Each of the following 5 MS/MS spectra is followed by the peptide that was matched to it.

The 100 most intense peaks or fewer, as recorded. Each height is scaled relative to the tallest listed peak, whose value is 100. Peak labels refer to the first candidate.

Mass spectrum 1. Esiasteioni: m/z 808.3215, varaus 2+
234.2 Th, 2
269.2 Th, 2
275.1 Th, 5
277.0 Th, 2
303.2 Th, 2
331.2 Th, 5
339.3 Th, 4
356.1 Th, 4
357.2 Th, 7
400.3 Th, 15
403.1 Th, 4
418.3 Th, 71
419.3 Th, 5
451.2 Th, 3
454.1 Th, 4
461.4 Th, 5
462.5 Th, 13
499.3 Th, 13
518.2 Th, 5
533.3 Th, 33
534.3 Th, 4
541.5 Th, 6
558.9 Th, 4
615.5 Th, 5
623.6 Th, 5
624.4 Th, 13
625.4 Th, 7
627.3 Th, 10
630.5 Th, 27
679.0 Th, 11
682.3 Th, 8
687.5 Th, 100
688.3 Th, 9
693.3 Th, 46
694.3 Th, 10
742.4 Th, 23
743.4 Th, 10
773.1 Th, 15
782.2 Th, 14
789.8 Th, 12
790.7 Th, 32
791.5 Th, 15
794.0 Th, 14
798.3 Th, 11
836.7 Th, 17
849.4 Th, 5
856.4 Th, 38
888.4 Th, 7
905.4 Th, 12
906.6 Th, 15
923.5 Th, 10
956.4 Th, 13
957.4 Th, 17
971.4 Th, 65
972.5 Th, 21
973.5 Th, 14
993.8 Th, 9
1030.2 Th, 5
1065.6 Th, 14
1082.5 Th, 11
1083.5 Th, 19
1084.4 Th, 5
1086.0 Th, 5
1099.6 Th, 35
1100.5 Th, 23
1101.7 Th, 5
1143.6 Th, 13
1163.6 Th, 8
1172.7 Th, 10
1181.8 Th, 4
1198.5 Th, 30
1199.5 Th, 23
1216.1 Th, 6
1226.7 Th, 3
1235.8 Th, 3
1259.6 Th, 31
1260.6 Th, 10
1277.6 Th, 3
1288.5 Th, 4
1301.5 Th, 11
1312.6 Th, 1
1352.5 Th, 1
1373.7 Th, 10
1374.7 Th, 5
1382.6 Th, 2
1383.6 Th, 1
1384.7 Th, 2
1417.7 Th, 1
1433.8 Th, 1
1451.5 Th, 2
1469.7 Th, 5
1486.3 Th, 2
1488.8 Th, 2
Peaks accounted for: 234.2 = y2 | 339.3 = b3-H2O | 357.2 = b3 | 400.3 = y4-H2O | 418.3 = y4 | 419.3 = y4 isotope | 499.3 = b4-H2O | 533.3 = y5 | 534.3 = y5 isotope | 627.3 = b5-H2O | 630.5 = y10++ | 687.5 = y11++ | 693.3 = y6 | 694.3 = y6 isotope | 742.4 = b6-H2O | 743.4 = b6-H2O isotope | 856.4 = y7 | 905.4 = b7-H2O | 923.5 = b7 | 971.4 = y8 | 972.5 = y8 isotope | 1082.5 = y9-NH3 | 1083.5 = b8 | 1084.4 = b8 isotope | 1099.6 = y9 | 1100.5 = y9 isotope | 1198.5 = b9 | 1199.5 = b9 isotope | 1259.6 = y10 | 1260.6 = y10 isotope | 1277.6 = b10-H2O | 1373.7 = y11 | 1374.7 = y11 isotope | 1382.6 = b11 | 1383.6 = b11 isotope | 1451.5 = b12-H2O
Possible peptides:
1) EINC(+57.02)QDYC(+57.02)DPSSK (confident, 99%)
Explained intensity: 63%

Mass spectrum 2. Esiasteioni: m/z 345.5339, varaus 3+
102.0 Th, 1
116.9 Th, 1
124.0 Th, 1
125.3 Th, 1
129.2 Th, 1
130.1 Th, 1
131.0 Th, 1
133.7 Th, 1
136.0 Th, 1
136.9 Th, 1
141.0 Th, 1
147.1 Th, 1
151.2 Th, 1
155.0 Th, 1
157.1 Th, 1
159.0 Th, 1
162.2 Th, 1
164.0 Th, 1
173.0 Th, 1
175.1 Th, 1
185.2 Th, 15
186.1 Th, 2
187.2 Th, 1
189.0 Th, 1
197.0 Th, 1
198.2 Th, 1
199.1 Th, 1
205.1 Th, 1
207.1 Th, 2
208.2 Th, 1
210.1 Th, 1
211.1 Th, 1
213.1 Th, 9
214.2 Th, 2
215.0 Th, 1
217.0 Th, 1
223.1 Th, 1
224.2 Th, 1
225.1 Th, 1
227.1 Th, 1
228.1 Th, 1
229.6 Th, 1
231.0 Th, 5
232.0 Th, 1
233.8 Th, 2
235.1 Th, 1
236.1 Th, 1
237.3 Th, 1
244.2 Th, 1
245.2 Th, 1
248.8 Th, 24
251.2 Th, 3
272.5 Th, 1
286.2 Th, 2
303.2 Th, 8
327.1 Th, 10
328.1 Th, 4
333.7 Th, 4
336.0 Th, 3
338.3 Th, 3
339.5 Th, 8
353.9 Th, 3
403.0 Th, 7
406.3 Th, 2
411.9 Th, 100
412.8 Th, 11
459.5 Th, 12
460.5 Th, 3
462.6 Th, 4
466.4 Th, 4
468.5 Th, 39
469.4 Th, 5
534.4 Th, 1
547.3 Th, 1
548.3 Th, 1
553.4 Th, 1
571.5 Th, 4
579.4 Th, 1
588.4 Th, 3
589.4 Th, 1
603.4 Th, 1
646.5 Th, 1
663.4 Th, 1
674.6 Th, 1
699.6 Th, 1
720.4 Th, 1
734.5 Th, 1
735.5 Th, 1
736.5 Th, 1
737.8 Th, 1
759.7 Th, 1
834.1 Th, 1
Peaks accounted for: 185.2 = a2 | 213.1 = b2 | 251.2 = y4++ | 339.5 = prec-H2O+++ | 411.9 = y7++ | 459.5 = y8-H2O++ | 468.5 = y8++ | 588.4 = y5 | 589.4 = y5 isotope
Possible peptides:
1) VLSFSEKPK (probable, 90%)
Explained intensity: 58%

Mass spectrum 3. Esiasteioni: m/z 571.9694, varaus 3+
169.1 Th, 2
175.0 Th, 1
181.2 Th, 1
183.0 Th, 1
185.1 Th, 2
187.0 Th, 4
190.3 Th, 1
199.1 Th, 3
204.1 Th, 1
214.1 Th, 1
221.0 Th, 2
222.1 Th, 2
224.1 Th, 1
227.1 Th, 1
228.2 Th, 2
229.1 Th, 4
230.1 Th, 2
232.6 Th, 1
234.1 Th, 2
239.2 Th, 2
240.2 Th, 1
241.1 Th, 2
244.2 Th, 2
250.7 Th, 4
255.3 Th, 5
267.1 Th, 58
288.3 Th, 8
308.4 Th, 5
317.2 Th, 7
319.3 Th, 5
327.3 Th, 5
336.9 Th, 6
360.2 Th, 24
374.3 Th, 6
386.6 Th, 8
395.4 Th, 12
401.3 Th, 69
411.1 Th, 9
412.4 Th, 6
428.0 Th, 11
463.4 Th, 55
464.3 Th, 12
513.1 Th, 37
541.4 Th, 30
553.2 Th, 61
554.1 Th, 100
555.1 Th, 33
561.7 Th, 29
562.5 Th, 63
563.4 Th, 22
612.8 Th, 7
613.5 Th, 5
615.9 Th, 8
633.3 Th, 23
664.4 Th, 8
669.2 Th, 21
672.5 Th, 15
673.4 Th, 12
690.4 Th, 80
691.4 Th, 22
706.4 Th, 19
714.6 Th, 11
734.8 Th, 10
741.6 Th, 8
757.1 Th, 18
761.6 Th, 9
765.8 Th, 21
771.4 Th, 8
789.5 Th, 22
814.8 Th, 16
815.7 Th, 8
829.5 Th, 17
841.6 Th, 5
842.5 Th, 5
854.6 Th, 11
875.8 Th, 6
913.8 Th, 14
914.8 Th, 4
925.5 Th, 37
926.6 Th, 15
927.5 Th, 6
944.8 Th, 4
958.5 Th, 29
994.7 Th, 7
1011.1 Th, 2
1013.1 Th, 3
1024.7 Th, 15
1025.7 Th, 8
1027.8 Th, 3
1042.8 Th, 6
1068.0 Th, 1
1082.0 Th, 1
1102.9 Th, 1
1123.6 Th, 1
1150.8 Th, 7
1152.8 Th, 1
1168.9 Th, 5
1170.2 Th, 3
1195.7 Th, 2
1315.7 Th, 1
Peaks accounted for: 185.1 = b2 | 317.2 = y5++ | 360.2 = y3 | 395.4 = y7++ | 428.0 = b8++ | 463.4 = b9++ | 513.1 = b10++ | 541.4 = b11++ | 633.3 = y5 | 690.4 = y6 | 691.4 = y6 isotope | 706.4 = b14++ | 761.6 = b15-H2O++ | 765.8 = y14++ | 771.4 = y7-H2O | 789.5 = y7 | 842.5 = y8-H2O | 854.6 = b8 | 925.5 = b9 | 926.6 = b9 isotope | 1024.7 = b10 | 1025.7 = b10 isotope
Possible peptides:
1) LAEEAVQLAVGSWGQR (confident, 99%)
Explained intensity: 36%

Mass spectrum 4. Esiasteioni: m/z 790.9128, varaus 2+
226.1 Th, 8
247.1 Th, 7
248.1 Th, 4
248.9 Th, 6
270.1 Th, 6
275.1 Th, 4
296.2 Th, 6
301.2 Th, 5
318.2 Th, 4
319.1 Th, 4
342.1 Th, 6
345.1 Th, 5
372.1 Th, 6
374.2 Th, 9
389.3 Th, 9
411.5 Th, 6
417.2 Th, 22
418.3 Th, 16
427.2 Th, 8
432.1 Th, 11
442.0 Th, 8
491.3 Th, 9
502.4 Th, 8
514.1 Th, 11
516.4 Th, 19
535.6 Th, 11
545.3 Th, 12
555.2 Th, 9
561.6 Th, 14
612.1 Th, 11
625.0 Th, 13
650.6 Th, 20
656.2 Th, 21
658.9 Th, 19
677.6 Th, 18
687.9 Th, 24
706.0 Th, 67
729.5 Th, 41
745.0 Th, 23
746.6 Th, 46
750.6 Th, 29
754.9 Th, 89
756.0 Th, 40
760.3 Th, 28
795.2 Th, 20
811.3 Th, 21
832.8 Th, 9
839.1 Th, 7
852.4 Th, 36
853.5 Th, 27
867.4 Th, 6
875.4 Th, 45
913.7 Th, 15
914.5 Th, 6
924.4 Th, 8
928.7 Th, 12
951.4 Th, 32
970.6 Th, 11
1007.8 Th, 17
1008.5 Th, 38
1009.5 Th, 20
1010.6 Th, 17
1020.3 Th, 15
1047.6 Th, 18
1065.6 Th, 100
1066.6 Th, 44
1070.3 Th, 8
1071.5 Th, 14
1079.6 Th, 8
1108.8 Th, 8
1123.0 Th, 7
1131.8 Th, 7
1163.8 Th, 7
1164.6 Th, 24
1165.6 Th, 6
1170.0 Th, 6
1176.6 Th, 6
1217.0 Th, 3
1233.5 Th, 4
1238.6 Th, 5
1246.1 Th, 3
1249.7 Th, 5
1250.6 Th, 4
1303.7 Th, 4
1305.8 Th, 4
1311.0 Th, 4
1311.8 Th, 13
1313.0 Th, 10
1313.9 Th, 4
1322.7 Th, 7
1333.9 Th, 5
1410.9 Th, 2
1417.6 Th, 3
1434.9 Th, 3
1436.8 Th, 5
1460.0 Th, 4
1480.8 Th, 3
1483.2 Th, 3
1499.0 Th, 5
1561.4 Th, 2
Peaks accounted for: 270.1 = b3 | 389.3 = a4 | 417.2 = b4 | 427.2 = y8++ | 516.4 = b5 | 706.0 = y14++ | 729.5 = b8 | 852.4 = y8 | 951.4 = y9 | 1008.5 = y10 | 1009.5 = y10 isotope | 1047.6 = y11-H2O | 1065.6 = y11 | 1066.6 = y11 isotope | 1164.6 = y12 | 1165.6 = y12 isotope | 1176.6 = a13 | 1311.8 = y13 | 1313.0 = y13 isotope | 1410.9 = y14 | 1434.9 = b15
Possible peptides:
1) VAVFVGGVDTSATETK (confident, 98%)
Explained intensity: 36%

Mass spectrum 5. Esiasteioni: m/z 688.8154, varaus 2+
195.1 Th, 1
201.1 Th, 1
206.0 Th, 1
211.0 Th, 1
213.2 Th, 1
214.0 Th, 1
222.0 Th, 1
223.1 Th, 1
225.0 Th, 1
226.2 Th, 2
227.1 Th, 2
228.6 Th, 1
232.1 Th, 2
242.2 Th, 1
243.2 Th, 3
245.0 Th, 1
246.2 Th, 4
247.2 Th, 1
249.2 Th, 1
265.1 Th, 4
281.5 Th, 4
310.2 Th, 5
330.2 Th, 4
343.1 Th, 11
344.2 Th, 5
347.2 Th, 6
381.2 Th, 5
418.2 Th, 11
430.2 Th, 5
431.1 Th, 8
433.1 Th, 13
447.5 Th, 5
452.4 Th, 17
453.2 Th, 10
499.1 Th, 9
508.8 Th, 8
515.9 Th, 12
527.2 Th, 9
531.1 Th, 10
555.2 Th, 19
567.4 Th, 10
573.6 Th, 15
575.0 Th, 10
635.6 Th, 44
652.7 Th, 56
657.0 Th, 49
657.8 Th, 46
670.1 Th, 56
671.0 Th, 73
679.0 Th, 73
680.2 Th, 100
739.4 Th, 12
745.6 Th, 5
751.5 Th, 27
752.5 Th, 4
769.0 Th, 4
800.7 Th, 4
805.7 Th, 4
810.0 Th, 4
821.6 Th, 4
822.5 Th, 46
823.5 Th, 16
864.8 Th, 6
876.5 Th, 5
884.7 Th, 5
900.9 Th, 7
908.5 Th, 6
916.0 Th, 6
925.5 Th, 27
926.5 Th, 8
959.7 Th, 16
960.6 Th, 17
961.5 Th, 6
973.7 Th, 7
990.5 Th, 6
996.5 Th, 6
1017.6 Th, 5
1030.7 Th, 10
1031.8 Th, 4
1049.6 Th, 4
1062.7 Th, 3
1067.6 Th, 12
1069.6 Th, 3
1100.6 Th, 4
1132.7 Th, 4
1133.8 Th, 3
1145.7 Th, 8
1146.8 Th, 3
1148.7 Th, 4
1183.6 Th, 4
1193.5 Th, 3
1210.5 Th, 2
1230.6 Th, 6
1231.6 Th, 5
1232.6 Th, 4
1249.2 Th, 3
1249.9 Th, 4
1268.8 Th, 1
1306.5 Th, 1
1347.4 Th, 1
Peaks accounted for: 310.2 = y2 | 330.2 = b3-NH3 | 347.2 = b3 | 381.2 = y3 | 418.2 = b4 | 452.4 = y4 | 515.9 = y10++ | 555.2 = b5 | 567.4 = y5 | 573.6 = y11++ | 680.2 = prec-H2O++ | 739.4 = b7 | 751.5 = y7 | 752.5 = y7 isotope | 822.5 = y8 | 823.5 = y8 isotope | 925.5 = b9 | 926.5 = b9 isotope | 959.7 = y9 | 996.5 = b10 | 1030.7 = y10 | 1031.8 = y10 isotope | 1049.6 = b11-H2O | 1067.6 = b11 | 1145.7 = y11 | 1146.8 = y11 isotope | 1230.6 = b12 | 1231.6 = b12 isotope
Possible peptides:
1) C(+57.02)ADAHAIADAAYK (confident, 99%)
Explained intensity: 38%

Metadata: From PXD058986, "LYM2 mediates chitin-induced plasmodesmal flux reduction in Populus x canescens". Origin (species): Populus tremula x Populus alba. The study asks whether poplar LYM2 paralogs and PcLYM2-2 splice variants are made as proteins and bind chitin. Leaf protein extracts of soil-grown grey poplar were enriched on chitin magnetic beads, and the pull-downs were separated by SDS-PAGE, digested in-gel and analysed by LC-MS/MS; there is no control group. Proteins were digested with trypsin. The mass spectrometer was LTQ Orbitrap Velos. Fragment m/z values are accurate only to about 0.5.